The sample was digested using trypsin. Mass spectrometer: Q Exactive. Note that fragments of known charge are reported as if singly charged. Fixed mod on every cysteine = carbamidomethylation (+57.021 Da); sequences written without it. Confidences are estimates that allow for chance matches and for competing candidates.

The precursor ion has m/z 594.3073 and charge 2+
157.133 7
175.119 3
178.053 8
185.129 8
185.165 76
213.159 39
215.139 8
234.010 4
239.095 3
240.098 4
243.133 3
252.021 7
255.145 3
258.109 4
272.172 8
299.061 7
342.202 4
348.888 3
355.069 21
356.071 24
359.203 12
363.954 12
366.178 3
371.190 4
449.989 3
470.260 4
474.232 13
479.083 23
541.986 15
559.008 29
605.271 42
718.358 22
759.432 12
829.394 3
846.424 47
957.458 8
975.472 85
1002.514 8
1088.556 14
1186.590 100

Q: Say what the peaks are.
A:
175.12 y1
272.17 y2
359.20 y3
474.23 y4
605.27 y5
718.36 y6
846.42 y7
213.16 b2
342.20 b3
470.26 b4
255.15 y2-NH3
829.39 y7-NH3
957.46 y8-H2O
185.17 a2
215.14 internal LE-CO
240.10 internal EQ-H2O
243.13 internal LE
258.11 internal EQ
371.19 internal LEQ

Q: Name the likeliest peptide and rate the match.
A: VLEQIMDSPR
Probability: 0.99

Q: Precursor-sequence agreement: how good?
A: Calculation gives m/z 594.3081, hence an error of -1.3 ppm.

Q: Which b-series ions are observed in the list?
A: b2, b3 and b4.

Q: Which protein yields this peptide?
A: RPA-related protein RADX (RADX, Q6NSI4), residues 49 to 58.